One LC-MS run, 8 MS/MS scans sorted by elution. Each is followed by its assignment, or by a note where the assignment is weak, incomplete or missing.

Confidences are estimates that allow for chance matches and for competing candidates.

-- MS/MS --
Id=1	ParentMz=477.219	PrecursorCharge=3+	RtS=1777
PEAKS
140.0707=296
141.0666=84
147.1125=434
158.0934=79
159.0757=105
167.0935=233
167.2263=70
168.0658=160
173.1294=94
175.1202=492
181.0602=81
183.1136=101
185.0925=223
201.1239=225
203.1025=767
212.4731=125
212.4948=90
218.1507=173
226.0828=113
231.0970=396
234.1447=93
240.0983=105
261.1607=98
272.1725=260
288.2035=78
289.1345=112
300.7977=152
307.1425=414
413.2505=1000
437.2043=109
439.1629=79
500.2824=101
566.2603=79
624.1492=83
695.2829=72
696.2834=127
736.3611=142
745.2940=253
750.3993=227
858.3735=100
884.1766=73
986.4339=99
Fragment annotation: 147.1125 y1 +K, 307.1425 y2 +C(cam), 745.2940 y5 +H(cam)ED, 858.3735 y6 +I, 986.4339 y7 +Q, 231.0970 b2 +TE, 289.1345 y2-H2O, 203.1025 a2
Match: TEVNQIH(cam)EDC(cam)K (likely, 65%) / TEVNQIHE(cam)DC(cam)K (long shot, 5%)
The fragments leave the site open.

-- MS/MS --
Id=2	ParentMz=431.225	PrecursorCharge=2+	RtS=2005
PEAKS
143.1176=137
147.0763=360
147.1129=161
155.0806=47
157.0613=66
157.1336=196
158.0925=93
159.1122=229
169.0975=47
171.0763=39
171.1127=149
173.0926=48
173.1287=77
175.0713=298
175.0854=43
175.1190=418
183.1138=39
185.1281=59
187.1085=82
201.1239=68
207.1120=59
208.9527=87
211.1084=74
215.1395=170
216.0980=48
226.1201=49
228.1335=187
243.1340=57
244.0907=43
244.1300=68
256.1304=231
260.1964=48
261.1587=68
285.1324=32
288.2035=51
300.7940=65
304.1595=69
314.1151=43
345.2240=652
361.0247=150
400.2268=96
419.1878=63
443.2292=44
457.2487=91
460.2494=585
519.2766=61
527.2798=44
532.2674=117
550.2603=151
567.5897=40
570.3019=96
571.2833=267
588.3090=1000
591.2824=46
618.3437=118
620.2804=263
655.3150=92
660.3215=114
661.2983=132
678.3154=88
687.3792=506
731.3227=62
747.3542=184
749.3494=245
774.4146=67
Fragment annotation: 175.1190 y1 +R, 288.2035 y2 +L, 345.2240 y3 +G, 460.2494 y4 +D, 588.3090 y5 +Q, 687.3792 y6 +V, 774.4146 y7 +S, 175.0713 b2 +SS, 158.0925 y1-NH3, 443.2292 y4-NH3, 570.3019 y5-H2O, 571.2833 y5-NH3, 157.0613 b2-H2O, 256.1304 b3-H2O, 147.0763 a2, 143.1176 internal-GL-CO, 159.1122 internal-SV-CO, 169.0975 internal-SV-H2O, 171.1127 internal-GL, 187.1085 internal-SV, 216.0980 internal-QD-CO, 228.1335 internal-VQ, 244.0907 internal-QD
Match: SSVQDGLR (near certain, 99%)

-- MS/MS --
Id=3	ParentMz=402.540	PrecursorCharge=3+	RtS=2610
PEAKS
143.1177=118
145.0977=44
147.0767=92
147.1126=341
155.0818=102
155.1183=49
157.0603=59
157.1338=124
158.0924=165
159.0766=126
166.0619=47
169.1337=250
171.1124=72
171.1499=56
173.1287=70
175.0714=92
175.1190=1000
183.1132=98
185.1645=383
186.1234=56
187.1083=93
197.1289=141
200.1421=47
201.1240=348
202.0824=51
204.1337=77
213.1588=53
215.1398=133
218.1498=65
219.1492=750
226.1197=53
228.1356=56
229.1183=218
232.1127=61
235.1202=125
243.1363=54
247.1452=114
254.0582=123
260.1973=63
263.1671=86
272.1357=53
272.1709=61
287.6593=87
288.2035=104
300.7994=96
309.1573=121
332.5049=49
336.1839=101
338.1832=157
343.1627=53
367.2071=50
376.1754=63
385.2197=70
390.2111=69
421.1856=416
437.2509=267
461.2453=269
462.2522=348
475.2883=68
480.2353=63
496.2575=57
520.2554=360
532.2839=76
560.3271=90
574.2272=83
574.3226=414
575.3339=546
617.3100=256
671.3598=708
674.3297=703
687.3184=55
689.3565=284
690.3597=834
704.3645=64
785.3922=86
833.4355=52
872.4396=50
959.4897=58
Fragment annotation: 175.1190 y1 +R, 338.1832 y2 +Y, 437.2509 y3 +V, 287.6593 y4^2 +H, 671.3598 y5 +P, 336.1839 y5^2, 785.3922 y6 +N, 872.4396 y7 +S, 480.2353 y8^2 +S, 247.1452 b2 +FV, 158.0924 y1-NH3, 376.1754 b7-H2O^2, 219.1492 a2
Match: FVSSNPHVYR (near certain, 99%)

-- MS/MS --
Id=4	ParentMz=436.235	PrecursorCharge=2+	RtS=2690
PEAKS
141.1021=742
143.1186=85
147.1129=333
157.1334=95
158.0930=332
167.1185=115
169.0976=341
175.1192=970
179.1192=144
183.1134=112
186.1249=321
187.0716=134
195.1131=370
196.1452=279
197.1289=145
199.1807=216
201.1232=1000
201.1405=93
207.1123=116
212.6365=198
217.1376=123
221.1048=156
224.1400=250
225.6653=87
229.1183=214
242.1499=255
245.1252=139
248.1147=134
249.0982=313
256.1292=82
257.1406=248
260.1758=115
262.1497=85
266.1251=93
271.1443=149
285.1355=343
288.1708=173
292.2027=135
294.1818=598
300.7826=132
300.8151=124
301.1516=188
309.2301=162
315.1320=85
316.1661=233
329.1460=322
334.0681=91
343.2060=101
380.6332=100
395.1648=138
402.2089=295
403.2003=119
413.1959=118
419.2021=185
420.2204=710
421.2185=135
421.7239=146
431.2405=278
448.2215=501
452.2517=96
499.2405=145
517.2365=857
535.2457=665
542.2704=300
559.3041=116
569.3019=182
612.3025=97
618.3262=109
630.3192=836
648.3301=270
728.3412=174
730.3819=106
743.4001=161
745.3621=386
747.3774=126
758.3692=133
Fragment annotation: 175.1192 y1 +R, 262.1497 y2 +S, 420.2204 y4 +GT, 517.2365 y5 +D(-h2o), 630.3192 y6 +L, 743.4001 y7 +L, 242.1499 b3 +GAL, 452.2517 b5 +LD(-h2o), 158.0930 y1-NH3, 245.1252 y2-NH3, 402.2089 y4-H2O, 612.3025 y6-H2O, 224.1400 b3-H2O
Match: GALLD(-h2o)GTSR (very likely, 85%)

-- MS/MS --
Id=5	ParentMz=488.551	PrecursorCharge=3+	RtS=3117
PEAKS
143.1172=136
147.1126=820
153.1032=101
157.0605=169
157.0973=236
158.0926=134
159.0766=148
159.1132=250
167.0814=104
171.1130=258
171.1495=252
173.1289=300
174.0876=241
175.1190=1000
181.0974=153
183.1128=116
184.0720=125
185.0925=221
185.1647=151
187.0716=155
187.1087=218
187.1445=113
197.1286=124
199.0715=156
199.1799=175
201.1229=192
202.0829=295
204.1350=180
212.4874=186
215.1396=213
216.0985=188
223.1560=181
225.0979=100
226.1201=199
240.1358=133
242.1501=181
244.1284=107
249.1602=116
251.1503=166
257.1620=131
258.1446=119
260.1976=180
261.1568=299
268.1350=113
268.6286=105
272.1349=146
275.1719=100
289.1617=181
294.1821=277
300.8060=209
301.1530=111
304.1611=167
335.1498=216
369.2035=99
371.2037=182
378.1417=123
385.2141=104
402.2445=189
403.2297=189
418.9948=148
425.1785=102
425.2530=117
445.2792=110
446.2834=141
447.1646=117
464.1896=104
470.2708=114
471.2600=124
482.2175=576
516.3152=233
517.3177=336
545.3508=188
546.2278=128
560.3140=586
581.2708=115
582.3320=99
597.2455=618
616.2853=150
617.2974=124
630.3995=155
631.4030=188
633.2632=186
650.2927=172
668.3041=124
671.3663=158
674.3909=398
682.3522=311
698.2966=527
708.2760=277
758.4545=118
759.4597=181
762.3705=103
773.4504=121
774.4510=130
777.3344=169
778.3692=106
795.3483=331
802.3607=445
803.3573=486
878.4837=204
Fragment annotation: 175.1190 y1 +R, 335.1498 y2 +C(cam), 482.2175 y3 +F, 597.2455 y4 +D, 698.2966 y5 +T, 795.3483 y6 +P, 581.2708 b5, 668.3041 b6 +S, 158.0926 y1-NH3, 777.3344 y6-H2O, 378.1417 b3-NH3, 464.1896 b4-H2O, 650.2927 b6-H2O
Match: QEHSVSPTDFC(cam)R selected as M+1 (near certain, 99%)

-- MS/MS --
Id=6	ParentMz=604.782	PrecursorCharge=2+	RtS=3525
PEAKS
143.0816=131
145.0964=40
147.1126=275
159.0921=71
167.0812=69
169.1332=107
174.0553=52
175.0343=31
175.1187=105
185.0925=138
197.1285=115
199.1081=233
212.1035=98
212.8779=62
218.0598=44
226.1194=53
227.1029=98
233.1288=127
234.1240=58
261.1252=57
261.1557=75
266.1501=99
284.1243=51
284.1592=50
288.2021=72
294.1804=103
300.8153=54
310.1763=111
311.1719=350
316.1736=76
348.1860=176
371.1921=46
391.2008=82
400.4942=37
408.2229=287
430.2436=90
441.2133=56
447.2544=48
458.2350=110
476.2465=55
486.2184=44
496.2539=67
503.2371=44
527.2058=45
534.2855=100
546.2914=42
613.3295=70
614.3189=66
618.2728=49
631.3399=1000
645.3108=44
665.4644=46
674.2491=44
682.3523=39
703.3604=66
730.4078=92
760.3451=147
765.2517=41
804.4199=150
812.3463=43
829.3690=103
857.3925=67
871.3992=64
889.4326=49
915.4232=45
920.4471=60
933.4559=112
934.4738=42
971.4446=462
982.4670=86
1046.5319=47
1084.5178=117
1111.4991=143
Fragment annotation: 147.1126 y1 +K, 310.1763 y2 +Y, 496.2539 y3 +W, 682.3523 y5 +SV, 982.4670 y8 +GNE, 1111.4991 y9 +E, 227.1029 b2 +PE, 284.1243 b3 +G, 527.2058 b5 +NE, 199.1081 a2, 159.0921 W immonium
Match: PEGNESVWYK (very likely, 85%)

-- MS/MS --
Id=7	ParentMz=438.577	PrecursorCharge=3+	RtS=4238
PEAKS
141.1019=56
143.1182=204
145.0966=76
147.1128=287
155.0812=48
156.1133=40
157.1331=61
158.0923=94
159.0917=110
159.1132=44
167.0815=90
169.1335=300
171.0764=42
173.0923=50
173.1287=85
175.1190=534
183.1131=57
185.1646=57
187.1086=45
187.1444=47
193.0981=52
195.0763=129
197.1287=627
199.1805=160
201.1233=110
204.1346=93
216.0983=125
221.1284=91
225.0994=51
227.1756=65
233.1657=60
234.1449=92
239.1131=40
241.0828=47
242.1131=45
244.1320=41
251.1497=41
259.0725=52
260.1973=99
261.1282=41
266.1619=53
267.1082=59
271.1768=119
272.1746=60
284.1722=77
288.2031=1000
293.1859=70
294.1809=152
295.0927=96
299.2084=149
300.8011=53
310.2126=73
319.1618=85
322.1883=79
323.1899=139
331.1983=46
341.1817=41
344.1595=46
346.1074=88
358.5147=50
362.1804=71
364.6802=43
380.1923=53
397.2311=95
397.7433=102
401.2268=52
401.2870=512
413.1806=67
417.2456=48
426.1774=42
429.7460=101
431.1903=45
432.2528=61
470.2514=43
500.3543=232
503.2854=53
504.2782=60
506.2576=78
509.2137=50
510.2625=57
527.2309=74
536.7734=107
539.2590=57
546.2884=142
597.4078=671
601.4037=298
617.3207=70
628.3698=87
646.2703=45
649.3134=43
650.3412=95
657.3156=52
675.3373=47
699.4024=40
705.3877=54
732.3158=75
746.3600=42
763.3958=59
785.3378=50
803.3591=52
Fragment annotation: 175.1190 y1 +R, 288.2031 y2 +L, 401.2870 y3 +L, 500.3543 y4 +V, 597.4078 y5 +P, 299.2084 y5^2, 216.0983 b2 +SQ, 344.1595 b3 +Q, 431.1903 b4 +S, 158.0923 y1-NH3, 271.1768 y2-NH3, 397.7433 y8-H2O^2, 413.1806 b4-H2O, 310.2126 internal-PVL
Match: SQQSASGAPVLLR (near certain, 99%)

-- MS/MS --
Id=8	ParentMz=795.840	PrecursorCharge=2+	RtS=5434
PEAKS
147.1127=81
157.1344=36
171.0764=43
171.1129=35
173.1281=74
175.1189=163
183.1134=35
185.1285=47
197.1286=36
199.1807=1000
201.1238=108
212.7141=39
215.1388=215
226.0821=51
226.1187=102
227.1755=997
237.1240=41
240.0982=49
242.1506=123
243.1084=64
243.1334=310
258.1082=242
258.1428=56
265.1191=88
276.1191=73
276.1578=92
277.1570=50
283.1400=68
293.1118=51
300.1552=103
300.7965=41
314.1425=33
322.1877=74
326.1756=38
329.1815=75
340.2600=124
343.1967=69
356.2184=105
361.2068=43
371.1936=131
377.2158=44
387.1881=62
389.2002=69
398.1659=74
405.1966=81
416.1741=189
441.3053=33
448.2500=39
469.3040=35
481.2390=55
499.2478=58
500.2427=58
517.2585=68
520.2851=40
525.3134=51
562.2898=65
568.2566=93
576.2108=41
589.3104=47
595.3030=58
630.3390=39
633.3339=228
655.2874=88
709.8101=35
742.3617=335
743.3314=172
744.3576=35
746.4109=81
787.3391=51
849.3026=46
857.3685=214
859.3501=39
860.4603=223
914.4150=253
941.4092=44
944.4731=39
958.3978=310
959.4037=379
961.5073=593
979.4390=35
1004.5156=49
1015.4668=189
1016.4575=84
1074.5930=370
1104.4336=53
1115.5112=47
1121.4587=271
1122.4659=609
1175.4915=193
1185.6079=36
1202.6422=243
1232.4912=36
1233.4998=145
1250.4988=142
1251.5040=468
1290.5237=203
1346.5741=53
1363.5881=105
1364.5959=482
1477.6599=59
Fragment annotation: 175.1189 y1 +R, 322.1877 y2 +F, 595.3030 y4 +C(cam)L, 742.3617 y5 +F, 914.4150 y7 +GN(deam), 1015.4668 y8 +T, 1175.4915 y9 +C(cam), 1290.5237 y10 +D, 709.8101 y11^2 +K, 416.1741 b4, 576.2108 b5 +C(cam), 849.3026 b8 +TGN(deam), 283.1400 b3-H2O, 398.1659 b4-H2O
Match: GDKDC(cam)TGN(deam)FC(cam)LFR (very likely, 90%)

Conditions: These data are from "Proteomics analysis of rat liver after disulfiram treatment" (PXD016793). The sample material stems from Rattus norvegicus. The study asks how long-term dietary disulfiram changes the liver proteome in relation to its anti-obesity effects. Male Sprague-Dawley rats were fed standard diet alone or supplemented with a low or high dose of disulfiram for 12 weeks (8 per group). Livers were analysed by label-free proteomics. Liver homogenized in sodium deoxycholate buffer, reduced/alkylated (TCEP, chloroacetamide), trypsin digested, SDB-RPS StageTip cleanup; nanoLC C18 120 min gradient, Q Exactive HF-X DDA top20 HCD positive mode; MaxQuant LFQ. The sample: strain: Sprague-Dawley; material: liver; treatment: disulfiram; dose: 100 mg/kg body weight; medium: standard diet; time: 12 weeks. The digest was prepared with trypsin. The data were collected using HCD fragmentation.